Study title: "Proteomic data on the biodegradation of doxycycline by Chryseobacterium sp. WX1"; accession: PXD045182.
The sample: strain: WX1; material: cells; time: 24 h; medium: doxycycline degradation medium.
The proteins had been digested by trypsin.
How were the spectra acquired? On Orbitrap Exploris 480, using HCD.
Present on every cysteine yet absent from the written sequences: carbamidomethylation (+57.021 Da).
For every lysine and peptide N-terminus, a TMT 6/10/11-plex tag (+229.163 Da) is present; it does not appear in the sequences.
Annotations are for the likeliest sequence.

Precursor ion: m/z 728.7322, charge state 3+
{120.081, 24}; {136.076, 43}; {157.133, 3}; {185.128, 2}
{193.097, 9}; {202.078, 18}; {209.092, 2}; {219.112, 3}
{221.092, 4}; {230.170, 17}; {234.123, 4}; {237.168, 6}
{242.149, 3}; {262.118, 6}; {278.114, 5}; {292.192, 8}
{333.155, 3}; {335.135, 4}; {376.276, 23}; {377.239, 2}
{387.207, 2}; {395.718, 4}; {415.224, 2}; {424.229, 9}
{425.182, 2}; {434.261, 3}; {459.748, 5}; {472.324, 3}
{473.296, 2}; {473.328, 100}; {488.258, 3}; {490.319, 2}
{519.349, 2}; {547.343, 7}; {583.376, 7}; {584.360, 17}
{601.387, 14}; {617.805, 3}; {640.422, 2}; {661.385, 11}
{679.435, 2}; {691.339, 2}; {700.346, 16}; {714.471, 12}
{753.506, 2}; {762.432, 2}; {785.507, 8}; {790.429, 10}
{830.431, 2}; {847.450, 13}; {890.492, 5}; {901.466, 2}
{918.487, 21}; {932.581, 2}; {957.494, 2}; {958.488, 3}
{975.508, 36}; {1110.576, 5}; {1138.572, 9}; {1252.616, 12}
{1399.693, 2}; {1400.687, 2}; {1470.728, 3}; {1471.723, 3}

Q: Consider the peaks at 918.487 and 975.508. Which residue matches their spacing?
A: The distance between the peaks is 57.021, which fits the residue mass of glycine (G), 57.021.

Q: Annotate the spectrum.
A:
| m/z | ion |
|---|---|
| 376.28 | y1 +K |
| 473.33 | y2 +P |
| 237.17 | y2(2+) |
| 601.39 | y3 +Q |
| 714.47 | y4 +I |
| 785.51 | y5 +A |
| 932.58 | y6 +F |
| 377.24 | b1 +F |
| 434.26 | b2 +G |
| 547.34 | b3 +L |
| 661.39 | b4 +N |
| 790.43 | b5 +E |
| 847.45 | b6 +G |
| 918.49 | b7 +A |
| 975.51 | b8 +G |
| 1138.57 | b9 +Y |
| 1252.62 | b10 +N |
| 1399.69 | b11 +F |
| 1470.73 | b12 +A |
| 583.38 | y3-H2O |
| 584.36 | y3-NH3 |
| 830.43 | b6-NH3 |
| 901.47 | b7-NH3 |
| 957.49 | b8-H2O |
| 958.49 | b8-NH3 |
| 519.35 | a3 |
| 762.43 | a5 |
| 890.49 | a7 |
| 1110.58 | a9 |
| 157.13 | internal AI-CO |
| 185.13 | internal AI |
| 193.10 | internal GY-CO |
| 219.11 | internal FA |
| 221.09 | internal GY |
| 234.12 | internal NF-CO |
| 242.15 | internal IQ |
| 262.12 | internal NF |
| 278.11 | internal YN |
| 333.16 | internal NFA |
| 335.14 | internal GYN |
| 425.18 | internal YNF |
| 120.08 | immonium F |
| 136.08 | immonium Y |
| 230.17 | whole tag |
| 1400.69 | b11 M+1 |
| 1471.72 | b12 M+1 |

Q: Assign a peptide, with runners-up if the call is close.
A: FGLNEGAGYNFAIQPK, 0.99